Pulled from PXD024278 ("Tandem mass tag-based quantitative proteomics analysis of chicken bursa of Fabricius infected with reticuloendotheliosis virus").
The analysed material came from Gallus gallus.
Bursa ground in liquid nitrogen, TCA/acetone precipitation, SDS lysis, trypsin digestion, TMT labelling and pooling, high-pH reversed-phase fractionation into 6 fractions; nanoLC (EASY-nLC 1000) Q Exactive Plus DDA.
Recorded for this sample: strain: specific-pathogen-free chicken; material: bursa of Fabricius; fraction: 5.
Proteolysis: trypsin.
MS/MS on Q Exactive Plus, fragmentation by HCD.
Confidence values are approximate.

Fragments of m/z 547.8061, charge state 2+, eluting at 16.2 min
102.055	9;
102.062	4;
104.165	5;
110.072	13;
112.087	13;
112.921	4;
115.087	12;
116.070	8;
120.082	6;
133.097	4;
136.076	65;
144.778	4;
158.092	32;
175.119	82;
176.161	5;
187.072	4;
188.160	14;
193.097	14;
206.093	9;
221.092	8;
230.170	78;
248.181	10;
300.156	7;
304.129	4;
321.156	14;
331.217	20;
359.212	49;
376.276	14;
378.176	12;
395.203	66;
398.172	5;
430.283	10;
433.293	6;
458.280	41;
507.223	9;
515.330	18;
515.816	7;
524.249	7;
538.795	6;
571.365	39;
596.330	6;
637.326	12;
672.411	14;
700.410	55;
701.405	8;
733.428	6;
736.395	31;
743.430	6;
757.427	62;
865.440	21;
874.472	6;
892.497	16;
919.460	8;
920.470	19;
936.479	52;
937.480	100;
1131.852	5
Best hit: (+229.16)-EVLEGYR - favoured; alternatively (+229.16)-EVIEGYR - outside chance
These differ only by I and L, which have the same mass.
Measured neutral mass: 1093.598 Da
Marked peaks, assuming the first: {"102.055": "Imm-E", "112.087": "Imm-R-NH3", "136.076": "Imm-Y", "158.092": "y1-NH3", "175.119": "y1", "187.072": "EG internal", "193.097": "GY-CO internal", "221.092": "GY internal", "230.170": "intact tag", "300.156": "LEG internal", "321.156": "y2-NH3", "331.217": "a1", "359.212": "b1", "378.176": "y3-NH3", "395.203": "y3", "430.283": "a2", "458.280": "b2", "507.223": "y4-NH3", "524.249": "y4", "538.795": "precursor-H2O^2", "571.365": "b3", "637.326": "y5", "672.411": "a4", "700.410": "b4", "736.395": "y6", "757.427": "b5"}